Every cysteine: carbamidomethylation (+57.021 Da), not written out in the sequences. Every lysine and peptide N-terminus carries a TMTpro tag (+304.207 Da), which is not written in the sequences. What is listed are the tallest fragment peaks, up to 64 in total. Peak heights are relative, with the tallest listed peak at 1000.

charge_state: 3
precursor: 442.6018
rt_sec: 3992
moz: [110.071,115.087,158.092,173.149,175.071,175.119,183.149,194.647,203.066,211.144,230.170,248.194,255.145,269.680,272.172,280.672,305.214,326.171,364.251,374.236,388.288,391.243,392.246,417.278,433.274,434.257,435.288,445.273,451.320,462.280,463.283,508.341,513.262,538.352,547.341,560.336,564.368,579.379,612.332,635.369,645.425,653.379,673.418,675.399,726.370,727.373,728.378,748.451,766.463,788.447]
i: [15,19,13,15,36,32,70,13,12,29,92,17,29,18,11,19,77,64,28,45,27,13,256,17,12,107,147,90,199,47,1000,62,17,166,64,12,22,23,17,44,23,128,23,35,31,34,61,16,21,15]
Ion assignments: {"175.071": "internal DS-CO", "183.149": "internal PL-CO", "203.066": "internal DS", "211.144": "internal PL", "269.680": "y2^2", "305.214": "whole tag", "326.171": "internal PLD", "364.251": "a1", "392.246": "b1", "435.288": "a2", "445.273": "b2-H2O", "451.320": "y1", "463.283": "b2", "538.352": "y2", "560.336": "b3", "635.369": "y3-H2O", "645.425": "a4", "653.379": "y3", "673.418": "b4", "748.451": "y4-H2O", "766.463": "y4", "788.447": "b5"}
Best match: SAPLDSK
Certainty: confident, 99%
Lower-ranked matches: n/a
Calculated monoisotopic mass: 1324.7848 Da
Intensity explained: 73%
Species: Homo sapiens
Neutral mass: 1324.784 Da
Stretches of unproven order: none

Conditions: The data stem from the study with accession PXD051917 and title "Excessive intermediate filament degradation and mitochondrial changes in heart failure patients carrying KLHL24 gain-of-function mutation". The biological source of the sample is Homo sapiens. Cleavage enzyme: trypsin. Instrument = Orbitrap Exploris 480; fragmentation = HCD.